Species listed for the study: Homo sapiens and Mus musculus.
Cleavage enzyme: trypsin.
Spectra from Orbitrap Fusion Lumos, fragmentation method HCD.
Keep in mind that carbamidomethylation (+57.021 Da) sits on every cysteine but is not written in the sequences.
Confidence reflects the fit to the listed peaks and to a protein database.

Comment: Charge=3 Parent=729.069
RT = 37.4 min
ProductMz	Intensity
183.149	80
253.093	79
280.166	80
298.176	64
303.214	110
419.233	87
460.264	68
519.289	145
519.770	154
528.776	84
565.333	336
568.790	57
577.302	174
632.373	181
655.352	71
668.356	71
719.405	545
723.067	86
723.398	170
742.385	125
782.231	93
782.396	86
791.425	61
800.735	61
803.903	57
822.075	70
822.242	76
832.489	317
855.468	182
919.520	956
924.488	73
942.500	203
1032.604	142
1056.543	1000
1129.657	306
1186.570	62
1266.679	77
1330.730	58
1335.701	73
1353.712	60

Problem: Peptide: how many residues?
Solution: 19 amino acid residues.

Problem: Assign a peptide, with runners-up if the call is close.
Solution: ERIQQSLSNPLSISLTDRK
ID confidence: 99%

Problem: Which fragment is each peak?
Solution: internal PLS-H2O = 280.17 | internal PLS = 298.18 | y2 = 303.21 | b7-H2O^2+ = 419.23 | y8^2+ = 460.26 | y4 = 519.29 | b9-H2O^2+ = 519.77 | b9^2+ = 528.78 | y10^2+ = 565.33 | b10-NH3^2+ = 568.79 | b10^2+ = 577.30 | y5 = 632.37 | b5 = 655.35 | b12-H2O^2+ = 668.36 | y6 = 719.41 | prec-H2O^3+ = 723.07 | prec-NH3^3+ = 723.40 | b6 = 742.39 | y7 = 832.49 | b7 = 855.47 | y8 = 919.52 | b8-H2O = 924.49 | b8 = 942.50 | y9 = 1032.60 | b9 = 1056.54 | y10 = 1129.66 | b11 = 1266.68 | y12 = 1330.73 | b12-H2O = 1335.70 | b12 = 1353.71

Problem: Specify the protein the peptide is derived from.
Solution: Outer kinetochore KNL1 complex subunit KNL1 (KNL1, Q8NG31, Homo sapiens), residues 571 to 589.

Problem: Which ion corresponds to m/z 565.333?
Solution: m/z 565.333 is assigned as y10^2+, that is, the last 10 residues (PLSISLTDRK), charge 2+.

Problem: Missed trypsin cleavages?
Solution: 2, C-terminal to R2 and R18.

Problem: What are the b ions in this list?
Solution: b5, b6, b7, b8, b9, b10, b11 and b12.